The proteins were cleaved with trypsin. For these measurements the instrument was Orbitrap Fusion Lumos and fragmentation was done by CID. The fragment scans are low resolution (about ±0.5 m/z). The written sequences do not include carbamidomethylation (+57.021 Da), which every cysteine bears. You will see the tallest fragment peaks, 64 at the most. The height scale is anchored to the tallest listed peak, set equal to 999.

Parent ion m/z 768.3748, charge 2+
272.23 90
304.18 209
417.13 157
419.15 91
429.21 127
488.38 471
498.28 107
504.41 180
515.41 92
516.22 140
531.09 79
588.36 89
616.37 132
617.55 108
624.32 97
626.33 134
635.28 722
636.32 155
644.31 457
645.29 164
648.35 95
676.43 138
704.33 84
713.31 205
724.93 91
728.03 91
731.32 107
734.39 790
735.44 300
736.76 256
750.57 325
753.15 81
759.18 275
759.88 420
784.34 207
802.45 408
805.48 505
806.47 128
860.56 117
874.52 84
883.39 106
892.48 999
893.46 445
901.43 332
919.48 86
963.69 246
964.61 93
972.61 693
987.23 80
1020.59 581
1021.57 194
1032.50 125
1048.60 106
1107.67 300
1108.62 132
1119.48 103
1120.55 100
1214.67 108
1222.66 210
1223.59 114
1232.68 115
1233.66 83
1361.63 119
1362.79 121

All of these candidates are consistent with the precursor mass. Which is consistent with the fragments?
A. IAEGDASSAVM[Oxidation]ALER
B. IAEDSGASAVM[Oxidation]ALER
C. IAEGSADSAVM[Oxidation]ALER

Chosen: B (IAEDSGASAVM[Oxidation]ALER). Counting the matched b and y ions gives 17 for A, 22 for B and 18 for C.

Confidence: secure, 99%
Explained peaks:
304.18: y2
429.21: b4
488.38: y4
498.28: b5-H2O
516.22: b5
616.37: a7
626.33: b7-H2O
635.28: y5
636.32: y5 M+1
644.31: b7
645.29: b7 M+1
676.43: y13++
713.31: b8-H2O
731.32: b8
734.39: y6
735.44: y6 M+1
784.34: b9-H2O
802.45: b9
805.48: y7
806.47: y7 M+1
874.52: y8-H2O
883.39: b10-H2O
892.48: y8
893.46: y8 M+1
901.43: b10
963.69: y9
964.61: y9 M+1
1020.59: y10
1021.57: y10 M+1
1048.60: b11
1107.67: y11
1108.62: y11 M+1
1119.48: b12
1214.67: b13-H2O
1222.66: y12
1223.59: y12 M+1
1232.68: b13
1233.66: b13 M+1
1361.63: b14
1362.79: b14 M+1